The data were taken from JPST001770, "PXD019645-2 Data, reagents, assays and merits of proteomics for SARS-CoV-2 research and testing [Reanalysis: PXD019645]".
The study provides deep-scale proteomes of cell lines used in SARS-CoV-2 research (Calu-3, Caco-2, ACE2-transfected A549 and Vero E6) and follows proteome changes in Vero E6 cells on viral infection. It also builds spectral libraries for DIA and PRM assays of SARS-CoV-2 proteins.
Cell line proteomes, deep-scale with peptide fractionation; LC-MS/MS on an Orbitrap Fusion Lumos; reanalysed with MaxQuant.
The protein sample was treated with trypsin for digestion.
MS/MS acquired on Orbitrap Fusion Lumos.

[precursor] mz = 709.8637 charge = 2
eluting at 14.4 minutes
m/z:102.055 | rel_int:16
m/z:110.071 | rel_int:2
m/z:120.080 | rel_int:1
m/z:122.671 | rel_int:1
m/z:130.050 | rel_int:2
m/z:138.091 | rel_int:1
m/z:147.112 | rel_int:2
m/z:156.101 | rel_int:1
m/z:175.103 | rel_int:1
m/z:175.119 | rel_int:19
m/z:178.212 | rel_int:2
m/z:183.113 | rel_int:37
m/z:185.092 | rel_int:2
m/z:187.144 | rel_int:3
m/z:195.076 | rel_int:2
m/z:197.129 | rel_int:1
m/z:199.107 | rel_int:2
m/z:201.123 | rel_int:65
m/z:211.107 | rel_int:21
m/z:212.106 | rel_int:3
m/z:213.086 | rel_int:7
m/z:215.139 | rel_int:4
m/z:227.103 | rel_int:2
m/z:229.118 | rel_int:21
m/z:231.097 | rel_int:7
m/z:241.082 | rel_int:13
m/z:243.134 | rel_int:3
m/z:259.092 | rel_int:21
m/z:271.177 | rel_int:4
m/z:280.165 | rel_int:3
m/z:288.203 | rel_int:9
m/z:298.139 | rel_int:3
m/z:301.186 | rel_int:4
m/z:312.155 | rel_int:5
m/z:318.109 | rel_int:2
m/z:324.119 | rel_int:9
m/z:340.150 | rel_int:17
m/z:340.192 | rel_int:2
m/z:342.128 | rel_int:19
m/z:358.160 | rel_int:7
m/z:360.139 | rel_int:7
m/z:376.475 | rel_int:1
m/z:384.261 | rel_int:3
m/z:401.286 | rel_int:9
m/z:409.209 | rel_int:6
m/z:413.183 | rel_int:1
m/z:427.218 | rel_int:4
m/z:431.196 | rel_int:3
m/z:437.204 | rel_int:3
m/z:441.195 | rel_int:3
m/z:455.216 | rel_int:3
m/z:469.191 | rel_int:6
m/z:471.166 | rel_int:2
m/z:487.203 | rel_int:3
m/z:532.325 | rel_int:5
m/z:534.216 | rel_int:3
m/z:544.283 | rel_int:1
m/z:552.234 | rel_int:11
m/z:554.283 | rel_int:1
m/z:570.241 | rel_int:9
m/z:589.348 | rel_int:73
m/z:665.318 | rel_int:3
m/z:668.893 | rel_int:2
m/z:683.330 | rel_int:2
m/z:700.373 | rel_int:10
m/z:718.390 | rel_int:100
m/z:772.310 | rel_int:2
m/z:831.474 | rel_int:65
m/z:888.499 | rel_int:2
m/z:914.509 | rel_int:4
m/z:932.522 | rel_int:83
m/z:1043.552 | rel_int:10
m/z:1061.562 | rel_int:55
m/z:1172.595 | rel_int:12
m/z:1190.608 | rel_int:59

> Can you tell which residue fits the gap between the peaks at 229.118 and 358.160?
The peaks are 129.042 apart, matching glutamate (E) with residue mass 129.043.

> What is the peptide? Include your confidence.
1. EVEETIEGMLLR: high

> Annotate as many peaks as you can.
y6 at 718.390 | y8 at 932.522 | y5 at 589.348 | a2 at 201.123 | y7 at 831.474 | y10 at 1190.608 | y9 at 1061.562 | int(EE) at 259.092 | b2 at 229.118 | b2-H2O at 211.107 | y1 at 175.119 | int(EET-H2O) at 342.128 | b3-H2O at 340.150 | a1 at 102.055 | int(EE-H2O) at 241.082 | y10-H2O at 1172.595 | y9-H2O at 1043.552 | y6-H2O at 700.373 | y2 at 288.203 | y3 at 401.286 | b5-H2O at 570.241 | int(EET) at 360.139 | int(ET) at 231.097 | int(ET-H2O) at 213.086 | b3 at 358.160 | b4-H2O at 469.191 | y4 at 532.325 | int(TI) at 215.139 | y8-H2O at 914.509 | y2-NH3 at 271.177 | int(TI-CO) at 187.144 | int(IEGM) at 431.196 | y3-NH3 at 384.261 | int(IE) at 243.134 | b4 at 487.203 | b6-H2O at 683.330 | int(EGM) at 318.109 | int(TI-H2O) at 197.129

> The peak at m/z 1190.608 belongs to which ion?
The ion y10 accounts for m/z 1190.608: the last 10 residues (EETIEGMLLR), charge 1+.

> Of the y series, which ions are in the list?
y1, y2, y3, y4, y5, y6, y7, y8, y9 and y10.

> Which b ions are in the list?
b2, b3 and b4.